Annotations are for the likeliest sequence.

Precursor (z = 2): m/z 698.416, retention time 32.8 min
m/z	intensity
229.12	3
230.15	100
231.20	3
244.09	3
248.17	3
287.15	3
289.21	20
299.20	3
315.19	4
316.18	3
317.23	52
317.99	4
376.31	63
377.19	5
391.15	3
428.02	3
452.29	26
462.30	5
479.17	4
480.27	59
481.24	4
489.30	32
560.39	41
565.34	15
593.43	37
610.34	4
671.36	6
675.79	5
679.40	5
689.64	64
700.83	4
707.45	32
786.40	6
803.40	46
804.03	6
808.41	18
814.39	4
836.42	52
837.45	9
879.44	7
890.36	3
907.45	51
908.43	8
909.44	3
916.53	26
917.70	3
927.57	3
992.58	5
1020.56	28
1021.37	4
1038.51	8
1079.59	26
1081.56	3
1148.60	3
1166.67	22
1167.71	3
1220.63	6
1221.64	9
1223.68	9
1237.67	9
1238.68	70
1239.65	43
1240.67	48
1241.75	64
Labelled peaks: 289.21 -> a1; 317.23 -> b1; 376.31 -> y1; 377.19 -> y1 13C; 452.29 -> a2; 462.30 -> b2-H2O; 480.27 -> b2; 481.24 -> b2 13C; 489.30 -> y2; 560.39 -> y3; 565.34 -> a3; 593.43 -> b3; 671.36 -> y4-H2O; 679.40 -> a4; 689.64 -> precursor-H2O^2+; 707.45 -> b4; 786.40 -> y5-NH3; 803.40 -> y5; 808.41 -> a5; 836.42 -> b5; 837.45 -> b5 13C; 879.44 -> a6; 890.36 -> b6-NH3; 907.45 -> b6; 908.43 -> b6 13C; 916.53 -> y6; 917.70 -> y6 13C; 992.58 -> a7; 1020.56 -> b7; 1021.37 -> b7 13C; 1079.59 -> y7
Best candidate: (tmt)-SYINEALK(tmt)
Confidence: 99%
Runners-up: none
Elemental formula: C58[13C]8H108N12[15N]2O18
Explained intensity: 62%
Cleavages seen: 7 of 7
Protein match: Lactase/phlorizin hydrolase (Lct, F8VPT3)
Organism: Mus musculus
Order taken from the database: none

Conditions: The material is from Mus musculus. The protein sample was treated with trypsin for digestion. These spectra were measured on Orbitrap Eclipse. Fragment tolerance: 0.5 m/z.